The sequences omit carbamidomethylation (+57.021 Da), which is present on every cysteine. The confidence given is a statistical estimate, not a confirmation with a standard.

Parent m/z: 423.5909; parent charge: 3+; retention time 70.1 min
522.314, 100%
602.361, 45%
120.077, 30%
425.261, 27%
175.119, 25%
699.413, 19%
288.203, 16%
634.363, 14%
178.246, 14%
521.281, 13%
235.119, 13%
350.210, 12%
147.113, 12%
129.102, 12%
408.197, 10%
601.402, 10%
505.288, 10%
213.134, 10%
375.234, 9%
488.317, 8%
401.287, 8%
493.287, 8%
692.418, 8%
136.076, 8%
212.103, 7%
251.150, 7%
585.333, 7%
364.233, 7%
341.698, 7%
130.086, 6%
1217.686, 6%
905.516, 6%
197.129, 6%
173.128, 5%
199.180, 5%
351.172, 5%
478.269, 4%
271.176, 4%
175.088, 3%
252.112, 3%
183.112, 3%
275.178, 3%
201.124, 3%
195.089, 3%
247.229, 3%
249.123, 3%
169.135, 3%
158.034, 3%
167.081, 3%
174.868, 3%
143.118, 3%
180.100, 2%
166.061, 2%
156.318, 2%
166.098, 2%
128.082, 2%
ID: ILHGGVGIPHIR
How sure: very high, 99%
Molecular formula: C58H97N19O13 | Cleavages seen: 8 of 11 | Measured neutral mass: 1267.751 Da
Marked peaks: {"522.314": "y4", "425.261": "y3", "175.119": "y1", "288.203": "y2", "634.363": "b7", "235.119": "int. PH", "505.288": "y4-NH3", "213.134": "y3^2", "692.418": "y6", "251.150": "int. LH", "364.233": "b3", "199.180": "a2", "478.269": "b5", "271.176": "y2-NH3"}

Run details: Sample details: organism: Cuerna striata; material: spermatostyles (pooled from several males); extract: SDS-PAGE gel slice, in-gel tryptic digest; fraction: gel slice 3. The proteins underwent trypsin digestion. Mass spectrometer used: Orbitrap Fusion Lumos.